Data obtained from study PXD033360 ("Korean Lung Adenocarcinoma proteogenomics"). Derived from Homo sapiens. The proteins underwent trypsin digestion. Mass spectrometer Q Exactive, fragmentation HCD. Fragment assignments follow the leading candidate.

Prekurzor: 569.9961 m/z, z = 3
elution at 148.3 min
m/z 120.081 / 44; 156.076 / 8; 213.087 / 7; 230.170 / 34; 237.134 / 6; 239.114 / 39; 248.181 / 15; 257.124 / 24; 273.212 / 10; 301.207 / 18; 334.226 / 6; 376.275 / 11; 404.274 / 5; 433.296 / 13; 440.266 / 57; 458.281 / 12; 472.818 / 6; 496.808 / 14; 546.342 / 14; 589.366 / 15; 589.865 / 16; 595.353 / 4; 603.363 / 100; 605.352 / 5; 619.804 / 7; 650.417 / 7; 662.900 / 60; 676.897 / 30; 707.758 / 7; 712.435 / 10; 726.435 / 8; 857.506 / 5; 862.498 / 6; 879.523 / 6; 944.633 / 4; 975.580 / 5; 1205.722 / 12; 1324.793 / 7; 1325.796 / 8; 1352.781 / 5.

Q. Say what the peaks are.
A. 257.124 (y2 +HT), 301.207 (b1 +(+229.16)-A), 334.226 (b4^2 +PIR), 879.523 (b6 +PD), 440.266 (b6^2), 496.808 (b7^2 +I), 546.342 (b8^2 +V), 1205.722 (b9 +N), 603.363 (b9^2), 1352.781 (b10 +F), 676.897 (b10^2), 726.435 (b11^2 +V), 239.114 (y2-H2O), 650.417 (b4-NH3), 862.498 (b6-NH3), 975.580 (b7-NH3), 273.212 (a1), 1324.793 (a10), 213.087 (internal PD), 237.134 (internal VH), 120.081 (F immonium), 230.170 (intact tag), 1325.796 (a10 isotope)

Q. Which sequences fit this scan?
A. (+229.16)-APIRPDIVNFVHT
Probability correct: 99%
Runners-up: -

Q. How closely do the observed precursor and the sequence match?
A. The theoretical m/z is 569.9963, which gives an error of -0.4 ppm.

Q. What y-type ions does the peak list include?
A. y2.